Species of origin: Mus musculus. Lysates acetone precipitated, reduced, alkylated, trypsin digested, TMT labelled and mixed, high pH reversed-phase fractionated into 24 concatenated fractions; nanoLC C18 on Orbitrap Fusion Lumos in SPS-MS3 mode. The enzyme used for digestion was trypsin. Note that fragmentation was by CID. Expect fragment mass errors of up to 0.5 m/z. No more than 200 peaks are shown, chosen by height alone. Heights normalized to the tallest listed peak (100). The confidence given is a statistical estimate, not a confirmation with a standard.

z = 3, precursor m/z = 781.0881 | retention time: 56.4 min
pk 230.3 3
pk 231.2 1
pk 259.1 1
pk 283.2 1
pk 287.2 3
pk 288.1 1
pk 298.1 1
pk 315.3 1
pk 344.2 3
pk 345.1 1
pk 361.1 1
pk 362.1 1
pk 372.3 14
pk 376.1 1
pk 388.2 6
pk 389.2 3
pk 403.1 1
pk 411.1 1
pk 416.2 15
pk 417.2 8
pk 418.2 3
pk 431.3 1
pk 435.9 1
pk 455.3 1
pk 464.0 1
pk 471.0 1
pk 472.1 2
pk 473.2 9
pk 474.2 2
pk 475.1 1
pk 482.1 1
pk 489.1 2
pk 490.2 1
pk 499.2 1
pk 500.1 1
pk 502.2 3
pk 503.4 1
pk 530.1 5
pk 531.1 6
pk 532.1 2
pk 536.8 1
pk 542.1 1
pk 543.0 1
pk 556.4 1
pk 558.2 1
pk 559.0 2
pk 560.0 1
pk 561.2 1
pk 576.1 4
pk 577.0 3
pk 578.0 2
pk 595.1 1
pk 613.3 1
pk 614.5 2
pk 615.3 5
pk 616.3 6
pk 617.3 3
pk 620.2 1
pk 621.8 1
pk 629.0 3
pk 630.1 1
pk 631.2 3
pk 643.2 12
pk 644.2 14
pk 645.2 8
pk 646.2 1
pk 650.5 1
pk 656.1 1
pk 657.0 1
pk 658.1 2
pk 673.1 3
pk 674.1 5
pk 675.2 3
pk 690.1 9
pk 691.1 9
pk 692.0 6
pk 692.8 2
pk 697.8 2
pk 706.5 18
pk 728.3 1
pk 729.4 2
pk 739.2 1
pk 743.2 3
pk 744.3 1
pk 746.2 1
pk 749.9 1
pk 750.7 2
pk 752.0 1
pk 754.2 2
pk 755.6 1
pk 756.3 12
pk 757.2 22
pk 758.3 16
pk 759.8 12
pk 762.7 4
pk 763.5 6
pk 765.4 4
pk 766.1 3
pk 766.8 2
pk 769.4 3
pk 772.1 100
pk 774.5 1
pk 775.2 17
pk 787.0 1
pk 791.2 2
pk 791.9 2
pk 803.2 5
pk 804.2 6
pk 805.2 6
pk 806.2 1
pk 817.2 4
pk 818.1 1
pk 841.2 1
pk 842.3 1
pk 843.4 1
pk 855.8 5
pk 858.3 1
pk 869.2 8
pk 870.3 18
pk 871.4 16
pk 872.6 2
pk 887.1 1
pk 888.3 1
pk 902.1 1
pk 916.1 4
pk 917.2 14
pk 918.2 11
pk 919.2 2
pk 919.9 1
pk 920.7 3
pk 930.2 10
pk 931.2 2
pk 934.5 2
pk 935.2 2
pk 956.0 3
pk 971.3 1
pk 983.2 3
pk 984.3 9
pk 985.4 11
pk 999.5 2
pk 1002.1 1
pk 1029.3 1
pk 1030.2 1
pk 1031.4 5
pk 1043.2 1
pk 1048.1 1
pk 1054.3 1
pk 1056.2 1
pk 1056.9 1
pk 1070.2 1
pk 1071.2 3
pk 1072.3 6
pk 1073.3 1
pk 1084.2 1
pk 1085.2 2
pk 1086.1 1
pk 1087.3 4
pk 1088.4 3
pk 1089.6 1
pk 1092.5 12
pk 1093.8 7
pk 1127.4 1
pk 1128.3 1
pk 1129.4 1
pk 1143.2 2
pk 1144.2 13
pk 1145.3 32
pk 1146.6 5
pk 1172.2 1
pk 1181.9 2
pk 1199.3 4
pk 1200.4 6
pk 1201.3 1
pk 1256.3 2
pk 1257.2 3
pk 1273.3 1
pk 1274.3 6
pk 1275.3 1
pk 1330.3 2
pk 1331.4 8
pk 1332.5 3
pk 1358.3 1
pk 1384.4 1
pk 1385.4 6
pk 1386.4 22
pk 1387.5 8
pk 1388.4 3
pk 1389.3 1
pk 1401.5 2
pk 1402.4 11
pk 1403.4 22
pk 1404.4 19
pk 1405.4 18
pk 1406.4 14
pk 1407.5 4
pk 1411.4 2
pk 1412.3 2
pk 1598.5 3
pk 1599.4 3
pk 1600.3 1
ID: [TMT6plex]-NSAEEGLPANSALDNRPK[TMT6plex] 90%
Mods: a TMT 6/10/11-plex tag on the N-terminus and a TMT 6/10/11-plex tag on K18; Calculated monoisotopic mass: 2340.2439 Da; Precursor error: -0.6 ppm; Share of listed intensity explained: 8%; Species: Mus musculus; Observed mass: 2340.242 Da
Assignments: 344.2 (b_1); 372.3 (y_4++); 473.2 (y_2); 474.2 (y_2 isotope); 502.2 (b_3); 503.4 (b_3 isotope); 631.2 (b_4); 706.5 (y_11++); 775.2 (parent-H2O+++); 920.7 (y_15++); 956.0 (y_16++)